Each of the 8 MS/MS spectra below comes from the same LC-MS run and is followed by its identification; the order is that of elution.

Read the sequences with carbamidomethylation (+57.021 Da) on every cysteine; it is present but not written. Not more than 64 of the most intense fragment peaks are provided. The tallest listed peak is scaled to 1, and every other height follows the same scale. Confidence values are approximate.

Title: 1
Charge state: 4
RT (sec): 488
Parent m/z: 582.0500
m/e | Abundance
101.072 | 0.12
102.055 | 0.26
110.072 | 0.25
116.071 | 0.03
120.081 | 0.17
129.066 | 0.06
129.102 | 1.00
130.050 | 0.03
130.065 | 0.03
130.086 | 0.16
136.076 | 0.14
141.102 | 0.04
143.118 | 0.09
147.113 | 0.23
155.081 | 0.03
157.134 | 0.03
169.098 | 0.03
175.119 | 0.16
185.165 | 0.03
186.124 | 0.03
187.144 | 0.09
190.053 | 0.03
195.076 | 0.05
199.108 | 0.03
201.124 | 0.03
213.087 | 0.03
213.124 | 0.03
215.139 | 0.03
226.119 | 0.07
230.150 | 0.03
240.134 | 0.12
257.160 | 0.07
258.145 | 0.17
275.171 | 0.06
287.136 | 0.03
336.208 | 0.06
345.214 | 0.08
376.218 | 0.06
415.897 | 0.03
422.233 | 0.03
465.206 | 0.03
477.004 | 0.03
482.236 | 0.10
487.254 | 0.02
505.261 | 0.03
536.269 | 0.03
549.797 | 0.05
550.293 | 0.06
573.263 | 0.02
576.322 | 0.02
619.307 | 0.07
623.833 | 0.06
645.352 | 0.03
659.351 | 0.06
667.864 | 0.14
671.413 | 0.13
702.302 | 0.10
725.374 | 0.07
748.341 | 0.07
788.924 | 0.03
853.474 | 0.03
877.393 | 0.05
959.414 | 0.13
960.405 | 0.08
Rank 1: KSEHLSVRPQTALEENETQK via the M+1 peak [fairly confident]
Chemical formula: C97H162N30O36
Order taken from the database: K1-H4, S6-A12
Assignments: Q immonium (101.072), E immonium (102.055), H immonium (110.072), y1-18 (129.102), y1-17 (130.086), y1 (147.113), b5^3 (199.108), y2-18 (257.160), y2-17 (258.145), y2 (275.171), y3 (376.218), b4-17 (465.206), b4 (482.236), y4-18 (487.254), y4 (505.261), y10-17^2 (573.263), y5 (619.307), b11-17^2 (623.833), b12-17^2 (659.351), b12^2 (667.864), y6 (748.341), b14^2 (788.924), y7 (877.393)

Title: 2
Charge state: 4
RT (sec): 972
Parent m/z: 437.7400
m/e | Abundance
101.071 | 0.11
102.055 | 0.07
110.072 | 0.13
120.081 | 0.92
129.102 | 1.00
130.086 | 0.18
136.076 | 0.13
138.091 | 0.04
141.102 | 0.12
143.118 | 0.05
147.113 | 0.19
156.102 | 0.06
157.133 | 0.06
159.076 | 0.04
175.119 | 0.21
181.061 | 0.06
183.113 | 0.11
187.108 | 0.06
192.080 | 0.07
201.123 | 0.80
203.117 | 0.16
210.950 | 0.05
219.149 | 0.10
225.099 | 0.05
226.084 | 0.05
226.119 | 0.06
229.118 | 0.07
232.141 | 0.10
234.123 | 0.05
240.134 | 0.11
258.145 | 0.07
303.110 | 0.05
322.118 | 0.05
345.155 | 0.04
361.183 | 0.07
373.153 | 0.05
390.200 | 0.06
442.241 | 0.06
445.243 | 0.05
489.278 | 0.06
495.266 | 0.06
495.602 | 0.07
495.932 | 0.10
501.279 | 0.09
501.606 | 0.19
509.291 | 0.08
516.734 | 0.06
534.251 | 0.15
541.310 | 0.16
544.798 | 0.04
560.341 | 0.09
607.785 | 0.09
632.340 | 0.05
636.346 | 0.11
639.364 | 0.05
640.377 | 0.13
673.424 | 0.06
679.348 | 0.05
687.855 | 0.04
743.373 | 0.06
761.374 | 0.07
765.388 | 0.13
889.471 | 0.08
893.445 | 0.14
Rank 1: DLQNFLKKENKNEK [confident]
Chemical formula: C76H126N22O25
Error: +2.5 ppm
Order taken from the database: D1-L2, Q3-N4, F5-L6, N10-K11, N12-E13
Assignments: Q immonium (101.071), E immonium (102.055), F immonium (120.081), y1-18 (129.102), y1-17 (130.086), y1 (147.113), a2 (201.123), b2 (229.118), y2-18 (258.145), y3 (390.200), y7^2 (445.243), y8^2 (509.291), y5 (632.340), y10^2 (639.364), y6-18 (743.373), y6 (761.374), y7 (889.471)

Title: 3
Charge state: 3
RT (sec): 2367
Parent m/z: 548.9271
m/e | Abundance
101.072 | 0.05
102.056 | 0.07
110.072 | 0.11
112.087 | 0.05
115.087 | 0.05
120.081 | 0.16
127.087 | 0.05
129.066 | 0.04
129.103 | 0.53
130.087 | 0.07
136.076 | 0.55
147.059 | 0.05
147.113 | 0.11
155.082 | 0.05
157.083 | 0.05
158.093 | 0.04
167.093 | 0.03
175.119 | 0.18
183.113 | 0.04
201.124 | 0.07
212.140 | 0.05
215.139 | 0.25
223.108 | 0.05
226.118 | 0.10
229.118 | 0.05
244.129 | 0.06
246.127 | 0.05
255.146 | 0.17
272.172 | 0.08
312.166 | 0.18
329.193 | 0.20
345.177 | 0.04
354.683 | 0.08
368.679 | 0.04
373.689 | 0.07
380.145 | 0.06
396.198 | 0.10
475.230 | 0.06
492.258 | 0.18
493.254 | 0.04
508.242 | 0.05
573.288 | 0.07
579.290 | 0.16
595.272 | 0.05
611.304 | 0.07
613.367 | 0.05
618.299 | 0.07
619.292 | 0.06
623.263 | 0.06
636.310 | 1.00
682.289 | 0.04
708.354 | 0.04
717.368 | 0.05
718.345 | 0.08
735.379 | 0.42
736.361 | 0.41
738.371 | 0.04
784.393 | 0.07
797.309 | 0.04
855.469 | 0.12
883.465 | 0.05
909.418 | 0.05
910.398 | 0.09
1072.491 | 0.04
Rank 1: (carb)-IDKTDYMVGSYGPR [confident]
Chemical formula: C71H109N19O24S
Error: -1.1 ppm
Order taken from the database: I1-M7
Assignments: R-17 immonium (112.087), internal-GP-28 (127.087), a1 (129.103), Y immonium (136.076), internal-GP (155.082), y1-17 (158.093), y1 (175.119), a2 (244.129), y2-17 (255.146), y2 (272.172), y3-17 (312.166), y3 (329.193), internal-DKT (345.177), internal-TDY (380.145), y4-17 (475.230), y4 (492.258), internal-KTDY (508.242), y5 (579.290), y6-18 (618.299), y6 (636.310), y7-18 (717.368), y7-17 (718.345), y7 (735.379), b7 (910.398)

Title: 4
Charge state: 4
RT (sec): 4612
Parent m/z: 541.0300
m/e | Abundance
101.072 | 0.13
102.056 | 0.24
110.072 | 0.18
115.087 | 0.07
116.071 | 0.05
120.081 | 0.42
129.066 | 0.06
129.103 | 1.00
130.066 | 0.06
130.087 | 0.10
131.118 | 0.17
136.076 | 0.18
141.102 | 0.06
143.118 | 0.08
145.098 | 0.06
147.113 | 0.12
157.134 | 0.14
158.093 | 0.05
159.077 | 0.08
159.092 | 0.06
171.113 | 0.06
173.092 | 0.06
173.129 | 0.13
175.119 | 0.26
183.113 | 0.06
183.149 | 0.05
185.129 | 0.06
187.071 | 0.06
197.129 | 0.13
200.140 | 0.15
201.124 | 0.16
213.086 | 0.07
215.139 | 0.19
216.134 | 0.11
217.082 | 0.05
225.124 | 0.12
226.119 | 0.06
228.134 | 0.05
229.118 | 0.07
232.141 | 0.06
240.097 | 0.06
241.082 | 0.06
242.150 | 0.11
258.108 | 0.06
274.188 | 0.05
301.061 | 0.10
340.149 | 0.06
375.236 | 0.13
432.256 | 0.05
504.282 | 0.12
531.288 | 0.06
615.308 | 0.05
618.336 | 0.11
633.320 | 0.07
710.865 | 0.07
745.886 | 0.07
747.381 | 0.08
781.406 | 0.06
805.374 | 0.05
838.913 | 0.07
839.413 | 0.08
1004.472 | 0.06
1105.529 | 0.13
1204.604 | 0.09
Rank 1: LQELDAASKVTEQEWREK via the M+1 peak [fairly confident]
Chemical formula: C93H150N26O33
Order taken from the database: L1-Q2, E3-L4, A7-K9, E12-Q13, R16-E17
Assignments: Q immonium (101.072), E immonium (102.056), y1-18 (129.103), y2-17^2 (130.066), y1-17 (130.087), y1 (147.113), W immonium (159.092), b2-17 (225.124), b2 (242.150), y3 (432.256), y4 (618.336), y12^2 (745.886), y5 (747.381), y13^2 (781.406), y14^2 (838.913), y14^2 13C (839.413), y7 (1004.472), y8 (1105.529), y9 (1204.604)

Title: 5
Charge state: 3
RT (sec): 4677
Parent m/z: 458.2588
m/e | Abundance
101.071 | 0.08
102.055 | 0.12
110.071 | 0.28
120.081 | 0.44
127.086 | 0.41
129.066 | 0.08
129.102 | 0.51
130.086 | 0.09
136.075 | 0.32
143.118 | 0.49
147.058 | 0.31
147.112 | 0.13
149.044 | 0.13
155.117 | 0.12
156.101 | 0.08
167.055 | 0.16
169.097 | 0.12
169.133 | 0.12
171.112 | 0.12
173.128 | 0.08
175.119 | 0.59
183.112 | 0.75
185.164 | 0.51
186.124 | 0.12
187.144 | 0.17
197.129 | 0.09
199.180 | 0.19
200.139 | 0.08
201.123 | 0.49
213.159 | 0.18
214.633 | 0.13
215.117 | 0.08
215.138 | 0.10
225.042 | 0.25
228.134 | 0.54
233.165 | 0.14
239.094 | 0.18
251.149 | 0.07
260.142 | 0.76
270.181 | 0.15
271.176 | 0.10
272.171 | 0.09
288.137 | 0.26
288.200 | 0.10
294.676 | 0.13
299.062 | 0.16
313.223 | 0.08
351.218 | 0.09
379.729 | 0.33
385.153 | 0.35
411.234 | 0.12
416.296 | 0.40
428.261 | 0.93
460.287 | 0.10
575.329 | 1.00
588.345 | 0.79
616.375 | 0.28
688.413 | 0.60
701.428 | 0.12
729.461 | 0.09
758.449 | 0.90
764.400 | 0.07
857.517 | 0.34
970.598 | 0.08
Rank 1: (carb)-EVMLVGIGDKIR [confident]
Chemical formula: C59H105N17O18S
Error: +0.1 ppm
Order taken from the database: E1-M3, G8-D9
Assignments: E immonium (102.055), y1 (175.119), y3-17^2 (200.139), internal-GIG (228.134), internal-LVG (270.181), y2-17 (271.176), y2 (288.200), y5^2 (294.676), y6^2 (351.218), y7^2 (379.729), b3-18 (385.153), y3 (416.296), y5 (588.345), y6 (701.428), y7 (758.449), y8 (857.517), y9 (970.598)

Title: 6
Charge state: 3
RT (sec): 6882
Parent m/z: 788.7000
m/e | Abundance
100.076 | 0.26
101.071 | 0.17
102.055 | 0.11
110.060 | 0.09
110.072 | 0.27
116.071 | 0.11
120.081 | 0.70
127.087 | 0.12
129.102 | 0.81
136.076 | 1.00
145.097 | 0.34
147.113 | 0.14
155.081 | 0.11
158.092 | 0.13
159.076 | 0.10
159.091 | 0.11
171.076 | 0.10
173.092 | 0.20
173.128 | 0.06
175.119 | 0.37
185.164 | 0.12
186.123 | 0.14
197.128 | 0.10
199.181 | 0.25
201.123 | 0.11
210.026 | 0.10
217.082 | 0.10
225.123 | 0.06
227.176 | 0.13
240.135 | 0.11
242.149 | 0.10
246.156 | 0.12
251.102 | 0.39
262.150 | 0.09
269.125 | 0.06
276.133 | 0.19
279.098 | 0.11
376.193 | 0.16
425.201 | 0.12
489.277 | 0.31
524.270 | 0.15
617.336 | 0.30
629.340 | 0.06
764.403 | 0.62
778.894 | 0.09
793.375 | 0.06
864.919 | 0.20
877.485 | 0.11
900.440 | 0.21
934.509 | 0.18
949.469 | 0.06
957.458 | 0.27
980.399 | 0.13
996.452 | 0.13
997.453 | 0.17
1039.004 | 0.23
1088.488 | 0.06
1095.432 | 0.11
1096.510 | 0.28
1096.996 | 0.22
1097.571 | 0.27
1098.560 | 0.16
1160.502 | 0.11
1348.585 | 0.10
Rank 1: ATN(deam)YNAGDRSTDYGIFQINSR [fairly confident]; else ATNYN(deam)AGDRSTDYGIFQINSR [doubtful]
The fragments leave the site open.
Chemical formula: C100H150N30O37
Error: +0.1 ppm
Order taken from the database: A1-T2, N3-Y4, G7-D8, R9-D12
Assignments, taking the likeliest candidate: Q immonium (101.071), F immonium (120.081), Y immonium (136.076), a2 (145.097), b2-18 (155.081), y1-17 (158.092), b2 (173.092), y1 (175.119), internal-TN(deam) (217.082), internal-QI (242.149), internal-N(deam)Y-28 (251.102), y2 (262.150), internal-FQ (276.133), internal-N(deam)Y (279.098), y3 (376.193), y4 (489.277), y5 (617.336), y6 (764.403), y13^2 (778.894), y15^2 (864.919), y7 (877.485), y16^2 (900.440), y8 (934.509), y17^2 (957.458), y19^2 (1096.510), y9 (1097.571)

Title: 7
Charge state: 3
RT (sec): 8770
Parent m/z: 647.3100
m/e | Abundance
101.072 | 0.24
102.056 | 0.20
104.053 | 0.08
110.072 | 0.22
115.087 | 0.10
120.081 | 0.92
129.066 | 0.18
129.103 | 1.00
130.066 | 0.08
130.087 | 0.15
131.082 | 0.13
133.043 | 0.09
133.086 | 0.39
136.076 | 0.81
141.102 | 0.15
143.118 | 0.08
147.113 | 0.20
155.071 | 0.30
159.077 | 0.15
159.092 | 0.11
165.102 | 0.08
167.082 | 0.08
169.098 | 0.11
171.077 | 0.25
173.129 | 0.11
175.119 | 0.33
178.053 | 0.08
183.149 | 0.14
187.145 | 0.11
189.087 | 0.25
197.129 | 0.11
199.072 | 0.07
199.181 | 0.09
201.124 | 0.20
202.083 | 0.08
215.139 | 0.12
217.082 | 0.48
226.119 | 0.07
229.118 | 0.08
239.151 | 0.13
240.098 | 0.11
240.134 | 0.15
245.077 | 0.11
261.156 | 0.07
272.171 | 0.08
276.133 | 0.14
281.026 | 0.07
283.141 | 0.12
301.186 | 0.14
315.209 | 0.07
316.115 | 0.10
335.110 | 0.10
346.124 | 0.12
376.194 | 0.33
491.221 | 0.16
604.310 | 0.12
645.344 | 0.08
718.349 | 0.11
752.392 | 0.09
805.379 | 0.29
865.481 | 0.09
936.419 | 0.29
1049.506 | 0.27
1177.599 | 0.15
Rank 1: TDEAAFQKLMSNLDSNR [confident]
Chemical formula: C80H130N24O30S
Error: -1.2 ppm
Order taken from the database: T1-D2, A4-Q7, S15-N16
Assignments: Q immonium (101.072), E immonium (102.056), M immonium (104.053), F immonium (120.081), y1 (175.119), a2 (189.087), b2-18 (199.072), b2 (217.082), internal-DEA (316.115), b3 (346.124), y3 (376.194), y4 (491.221), y5 (604.310), y6 (718.349), y7 (805.379), y8 (936.419), y9 (1049.506), y10 (1177.599)

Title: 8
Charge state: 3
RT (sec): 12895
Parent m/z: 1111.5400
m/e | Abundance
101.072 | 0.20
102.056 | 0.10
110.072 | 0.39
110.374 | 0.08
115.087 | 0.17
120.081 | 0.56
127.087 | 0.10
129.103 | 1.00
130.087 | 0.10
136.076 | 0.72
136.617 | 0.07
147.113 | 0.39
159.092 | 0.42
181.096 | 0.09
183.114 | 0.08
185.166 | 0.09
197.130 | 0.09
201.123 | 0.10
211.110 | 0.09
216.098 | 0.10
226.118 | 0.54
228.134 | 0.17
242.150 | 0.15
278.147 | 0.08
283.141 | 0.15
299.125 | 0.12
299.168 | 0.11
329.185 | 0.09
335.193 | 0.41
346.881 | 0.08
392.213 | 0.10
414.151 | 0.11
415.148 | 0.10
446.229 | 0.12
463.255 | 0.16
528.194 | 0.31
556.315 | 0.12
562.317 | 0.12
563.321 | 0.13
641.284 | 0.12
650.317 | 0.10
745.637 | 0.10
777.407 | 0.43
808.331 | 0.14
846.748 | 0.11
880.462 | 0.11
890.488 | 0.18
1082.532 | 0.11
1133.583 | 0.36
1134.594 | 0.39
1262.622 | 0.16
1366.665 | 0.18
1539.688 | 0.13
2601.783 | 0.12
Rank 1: EASHAGSWYTASGPQLNAQLEGWLSQVQSTK via the M+1 peak [fairly confident]
Chemical formula: C146H219N41O49
Order taken from the database: E1-L20, G22-W23, S25-Q26, S29-T30
Assignments: Q immonium (101.072), a1 (102.056), H immonium (110.072), y1-18 (129.103), y1-17 (130.087), Y immonium (136.076), y1 (147.113), y3-18^2 (159.092), internal-AGS (216.098), internal-GPQ (283.141), internal-LNA (299.168), y3 (335.193), y4-17 (446.229), y4 (463.255), y5 (562.317), y5 13C (563.321), y7 (777.407), b8-18 (808.331), y8 (890.488), y10 (1133.583), y10 13C (1134.594), y11 (1262.622)

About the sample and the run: Biological source: Homo sapiens. Sample conditions: material: peripheral blood mononuclear cells; treatment: untreated control; extract: cytoplasmic proteins; method: LC-MS/MS, Q Exactive. Proteolytic enzyme: trypsin. Fragmented using HCD.